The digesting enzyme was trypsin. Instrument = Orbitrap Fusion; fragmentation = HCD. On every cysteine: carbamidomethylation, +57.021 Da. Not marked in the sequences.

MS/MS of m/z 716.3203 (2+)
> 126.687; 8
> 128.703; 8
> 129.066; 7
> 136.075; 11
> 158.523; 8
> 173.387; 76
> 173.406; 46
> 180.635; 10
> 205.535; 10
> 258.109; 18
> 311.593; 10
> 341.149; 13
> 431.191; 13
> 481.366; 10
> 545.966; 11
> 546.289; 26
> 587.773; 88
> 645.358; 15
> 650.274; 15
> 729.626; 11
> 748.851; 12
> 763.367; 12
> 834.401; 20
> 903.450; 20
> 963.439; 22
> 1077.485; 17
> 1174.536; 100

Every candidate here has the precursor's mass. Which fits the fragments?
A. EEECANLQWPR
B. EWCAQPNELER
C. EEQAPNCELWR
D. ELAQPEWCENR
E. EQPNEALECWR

The answer is E. Matches among the b and y ions: 0 for A, 1 for B, 1 for C, 0 for D and 8 for E.

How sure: near certain
Annotation: b2 = 258.109, PNE internal = 341.149, y9(2+) = 587.773, y4 = 650.274, y5 = 763.367, y6 = 834.401, y7 = 963.439, y8 = 1077.485, y9 = 1174.536